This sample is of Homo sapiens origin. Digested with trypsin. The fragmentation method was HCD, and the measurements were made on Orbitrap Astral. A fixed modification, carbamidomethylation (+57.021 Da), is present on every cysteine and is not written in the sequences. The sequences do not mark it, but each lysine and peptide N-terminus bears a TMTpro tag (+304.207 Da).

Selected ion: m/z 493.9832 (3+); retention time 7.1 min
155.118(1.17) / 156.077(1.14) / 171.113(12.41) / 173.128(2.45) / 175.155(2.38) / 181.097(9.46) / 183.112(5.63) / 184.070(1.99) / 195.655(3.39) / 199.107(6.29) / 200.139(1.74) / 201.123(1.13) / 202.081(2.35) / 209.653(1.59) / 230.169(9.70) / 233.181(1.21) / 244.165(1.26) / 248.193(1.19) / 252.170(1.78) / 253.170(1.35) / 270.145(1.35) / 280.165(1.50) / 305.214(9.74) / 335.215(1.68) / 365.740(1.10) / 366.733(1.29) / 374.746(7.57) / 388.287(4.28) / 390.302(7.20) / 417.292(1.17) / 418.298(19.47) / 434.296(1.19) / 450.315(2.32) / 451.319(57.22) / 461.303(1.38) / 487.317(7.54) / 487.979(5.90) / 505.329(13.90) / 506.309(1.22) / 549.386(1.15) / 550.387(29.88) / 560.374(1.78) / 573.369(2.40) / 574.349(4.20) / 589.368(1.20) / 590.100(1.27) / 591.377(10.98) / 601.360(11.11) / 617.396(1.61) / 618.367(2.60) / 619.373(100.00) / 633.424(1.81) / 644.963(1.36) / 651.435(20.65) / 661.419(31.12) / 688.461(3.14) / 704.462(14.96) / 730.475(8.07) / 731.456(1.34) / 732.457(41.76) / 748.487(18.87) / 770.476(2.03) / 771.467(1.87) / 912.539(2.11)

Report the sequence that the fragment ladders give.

The uncharged mass of the precursor at m/z 493.9832 (3+) is 1478.928 Da.

y ladder, starting at 19.018 for water plus a proton, read from the C-terminus:
y1 451.319: +432.301 = K(+304.21)
y2 550.387: +99.068 = V
y3 651.435: +101.048 = T
y4 748.487: +97.052 = P
MH+ exceeds the last y ion by 731.45, corresponding to an unassigned stretch

The b series goes from the N-terminus, and its starting value is a proton (1.007):
b1 418.298: +417.291 = L/I with the terminal +304.21
b2 505.329: +87.031 = S
b3 619.373: +114.044 = N
b4 732.457: +113.084 = L/I

This spectrum was matched to ISNLPTVK, which has a computed mass of 1478.932 Da. These steps cannot tell L from I.

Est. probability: 0.99
Marked peaks:
171.113: PT-CO internal
173.128: TV-CO internal
181.097: PT-H2O internal
183.112: TV-H2O internal
184.070: SN-H2O internal
199.107: PT internal
201.123: TV internal
202.081: SN internal
305.214: cleaved tag
365.740: y(4)-H2O^2+
374.746: y(4)^2+
390.302: a(1)
418.298: b(1)
434.296: y(1)-NH3
451.319: y(1)
487.317: b(2)-H2O
487.979: precursor-H2O^3+
505.329: b(2)
550.387: y(2)
591.377: a(3)
601.360: b(3)-H2O
619.373: b(3)
633.424: y(3)-H2O
651.435: y(3)
704.462: a(4)
730.475: y(4)-H2O
731.456: y(4)-NH3
732.457: b(4)
748.487: y(4)
912.539: b(6)-H2O